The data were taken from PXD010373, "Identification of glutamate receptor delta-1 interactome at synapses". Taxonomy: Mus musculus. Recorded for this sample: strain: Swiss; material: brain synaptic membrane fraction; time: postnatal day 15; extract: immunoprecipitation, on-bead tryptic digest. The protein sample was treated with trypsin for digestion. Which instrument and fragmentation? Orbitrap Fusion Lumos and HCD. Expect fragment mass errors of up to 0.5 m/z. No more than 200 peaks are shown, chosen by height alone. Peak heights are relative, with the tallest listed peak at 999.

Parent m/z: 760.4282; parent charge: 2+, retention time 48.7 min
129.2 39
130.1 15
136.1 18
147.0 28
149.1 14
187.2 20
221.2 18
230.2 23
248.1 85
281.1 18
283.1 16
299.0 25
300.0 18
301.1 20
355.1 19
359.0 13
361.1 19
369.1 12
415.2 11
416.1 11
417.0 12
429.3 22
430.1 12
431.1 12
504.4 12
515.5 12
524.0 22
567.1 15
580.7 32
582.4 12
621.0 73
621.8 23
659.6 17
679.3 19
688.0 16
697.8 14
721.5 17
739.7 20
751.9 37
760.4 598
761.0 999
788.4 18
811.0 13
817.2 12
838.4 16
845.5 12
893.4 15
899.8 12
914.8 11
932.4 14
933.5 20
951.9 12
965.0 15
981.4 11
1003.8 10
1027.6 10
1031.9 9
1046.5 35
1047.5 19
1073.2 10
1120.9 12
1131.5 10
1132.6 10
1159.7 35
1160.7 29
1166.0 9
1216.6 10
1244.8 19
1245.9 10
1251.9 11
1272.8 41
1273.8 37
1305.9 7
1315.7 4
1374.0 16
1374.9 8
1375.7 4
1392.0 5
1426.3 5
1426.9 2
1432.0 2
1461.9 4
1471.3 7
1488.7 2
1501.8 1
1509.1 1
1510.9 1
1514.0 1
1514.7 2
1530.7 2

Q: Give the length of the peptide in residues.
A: 13 amino acid residues.

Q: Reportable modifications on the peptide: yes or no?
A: None to report.

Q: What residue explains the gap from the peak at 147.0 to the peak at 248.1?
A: A gap of 101.1 fits threonine (T), residue mass 101.0.

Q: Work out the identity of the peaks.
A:
147.0 y1
248.1 y2
361.1 y3
431.1 y8^2+
659.6 b5
788.4 b6
845.5 b7
932.4 b8
1046.5 b9
524.0 b9^2+
1159.7 b10
580.7 b10^2+
1272.8 b11
129.2 y1-18
230.2 y2-18
1047.5 b9 isotope
1160.7 b10 isotope
1273.8 b11 isotope

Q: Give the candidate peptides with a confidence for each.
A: LREFLEGSNLITK (0.99)